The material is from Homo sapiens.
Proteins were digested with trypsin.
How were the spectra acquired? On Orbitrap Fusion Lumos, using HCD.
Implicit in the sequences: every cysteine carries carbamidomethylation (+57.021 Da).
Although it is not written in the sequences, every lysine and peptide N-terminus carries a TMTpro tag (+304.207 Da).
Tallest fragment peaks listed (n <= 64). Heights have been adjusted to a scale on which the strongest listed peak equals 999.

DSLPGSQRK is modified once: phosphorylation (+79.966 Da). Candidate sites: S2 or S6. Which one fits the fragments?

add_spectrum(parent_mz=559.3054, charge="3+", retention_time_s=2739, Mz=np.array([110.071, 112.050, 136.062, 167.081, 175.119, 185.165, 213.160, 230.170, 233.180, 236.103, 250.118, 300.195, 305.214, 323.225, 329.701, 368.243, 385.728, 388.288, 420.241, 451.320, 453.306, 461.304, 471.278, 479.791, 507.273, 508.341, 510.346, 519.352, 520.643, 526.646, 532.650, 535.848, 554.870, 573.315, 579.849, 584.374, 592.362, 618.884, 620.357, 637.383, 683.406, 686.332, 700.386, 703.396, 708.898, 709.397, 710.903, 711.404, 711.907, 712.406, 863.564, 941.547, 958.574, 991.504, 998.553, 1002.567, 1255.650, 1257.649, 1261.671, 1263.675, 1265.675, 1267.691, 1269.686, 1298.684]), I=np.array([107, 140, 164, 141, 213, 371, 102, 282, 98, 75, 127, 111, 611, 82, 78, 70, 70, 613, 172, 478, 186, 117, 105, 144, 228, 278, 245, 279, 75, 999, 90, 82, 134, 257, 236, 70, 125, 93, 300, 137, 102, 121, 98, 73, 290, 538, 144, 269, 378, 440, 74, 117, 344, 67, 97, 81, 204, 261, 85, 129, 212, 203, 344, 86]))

The site turns out to be S6: DSLPGS[+79.9663]QRK. There is a fit between b2 at 507.273 and b3 at 620.357 and S6, and none between b2 at 507.273 and b3 at 620.357 and S2.

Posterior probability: 99%
Peaks accounted for: 526.646 precursor-H3PO4+++ | 305.214 whole tag | 451.320 y1 | 958.574 y6-H3PO4 | 620.357 b3 | 579.849 y8-H3PO4++ | 507.273 b2 | 420.241 b1 | 479.791 y6-H3PO4++ | 592.362 a3 | 368.243 y3++